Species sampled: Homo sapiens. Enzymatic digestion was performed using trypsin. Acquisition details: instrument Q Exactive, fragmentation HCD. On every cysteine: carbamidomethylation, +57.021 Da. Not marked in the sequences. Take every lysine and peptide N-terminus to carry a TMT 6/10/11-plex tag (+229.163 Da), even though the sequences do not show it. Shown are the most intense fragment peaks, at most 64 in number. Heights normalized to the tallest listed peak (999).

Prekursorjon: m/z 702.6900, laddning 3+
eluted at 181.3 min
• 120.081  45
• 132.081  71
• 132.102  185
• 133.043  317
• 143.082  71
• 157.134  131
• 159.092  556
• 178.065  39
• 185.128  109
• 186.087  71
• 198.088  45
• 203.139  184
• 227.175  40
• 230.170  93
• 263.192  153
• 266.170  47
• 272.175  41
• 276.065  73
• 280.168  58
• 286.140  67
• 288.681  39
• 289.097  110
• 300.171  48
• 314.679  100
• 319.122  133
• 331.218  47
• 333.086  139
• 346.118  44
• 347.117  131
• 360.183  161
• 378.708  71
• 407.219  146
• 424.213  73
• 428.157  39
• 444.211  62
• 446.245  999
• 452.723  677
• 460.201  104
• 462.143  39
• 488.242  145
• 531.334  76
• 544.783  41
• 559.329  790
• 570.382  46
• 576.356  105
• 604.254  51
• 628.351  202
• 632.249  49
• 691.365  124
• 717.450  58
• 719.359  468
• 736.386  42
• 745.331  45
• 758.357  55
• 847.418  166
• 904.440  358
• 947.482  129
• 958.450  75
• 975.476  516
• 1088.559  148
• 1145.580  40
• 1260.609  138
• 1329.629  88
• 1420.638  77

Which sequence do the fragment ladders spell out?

The precursor appears at m/z 702.6900 with charge 3+; its neutral mass is 2105.048 Da.

Starting from a proton (1.007), the b series reads from the N-terminus:
b1 331.218: +330.211 = T with the terminal +229.16
b2 446.245: +115.027 = D
b3 559.329: +113.084 = L/I
b4 719.359: +160.030 = C(+57.02)
b5 847.418: +128.059 = Q
b6 904.440: +57.022 = G
b7 975.476: +71.036 = A
b8 1088.559: +113.083 = L/I
b9 1145.580: +57.021 = G
b10 1260.609: +115.029 = D
b11 1420.638: +160.029 = C(+57.02)
Difference between MH+ less water and the last b ion: 667.41 = an unread stretch

Together the steps give TDLCQGALGDC<gap 667.41>, with each open stretch written as its mass. L = Leu or Ile.

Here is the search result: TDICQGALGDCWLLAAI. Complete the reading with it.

- WLLAAI: calculated 667.406, observed 667.41
Total: 2105.049 Da calculated, 2105.048 Da from the precursor.

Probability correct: 0.99
Explained peaks: 446.245 b2, 559.329 b3, 159.092 Imm-W, 975.476 b7, 719.359 b4, 904.440 b6, 133.043 Imm-C(cam), 132.102 y1, 203.139 y2, 847.418 b5, 1088.559 b8, 333.086 int(GDC), 1260.609 b10, 319.122 int(CW-CO), 347.117 int(CW), 947.482 a7, 691.365 a4, 289.097 int(CQ), 185.128 y2-H2O, 460.201 int(CWL), 230.170 cleaved tag, 1420.638 b11, 531.334 a3, 958.450 b7-NH3, 276.065 int(DC), 186.087 int(QG), 143.082 int(AA), 286.140 int(LGD), 300.171 int(WL), 331.218 b1, 346.118 int(CQG), 272.175 int(WL-CO), 1145.580 b9, 227.175 int(LL), 462.143 int(DCW)